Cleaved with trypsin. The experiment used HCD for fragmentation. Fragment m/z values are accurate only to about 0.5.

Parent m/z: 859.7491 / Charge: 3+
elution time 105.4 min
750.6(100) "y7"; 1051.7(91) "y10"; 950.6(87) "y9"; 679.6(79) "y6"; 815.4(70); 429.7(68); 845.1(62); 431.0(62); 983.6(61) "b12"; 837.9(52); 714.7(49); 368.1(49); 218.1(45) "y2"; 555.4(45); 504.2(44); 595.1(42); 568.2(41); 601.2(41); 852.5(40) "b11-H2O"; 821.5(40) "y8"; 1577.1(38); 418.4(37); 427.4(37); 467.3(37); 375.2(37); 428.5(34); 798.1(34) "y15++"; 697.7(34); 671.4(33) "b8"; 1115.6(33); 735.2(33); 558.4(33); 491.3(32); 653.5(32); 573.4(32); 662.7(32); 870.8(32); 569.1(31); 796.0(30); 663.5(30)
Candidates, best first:
  AAGGEIGDAAGIADEDLTEAAQYGIAK [fairly confident, 90%]
Calculated monoisotopic mass: 2576.2242 Da | Mass error: +0.5 ppm | Source protein: Fructose-bisphosphate aldolase (DR_1589, Q9RU07) | Protein positions: 223-249 | Taxon: Deinococcus radiodurans | Observed mass: 2576.225 Da | Residues whose order the peaks leave open: A1-D8, A9-I12, A13-L17, Q22-I25, A26-K27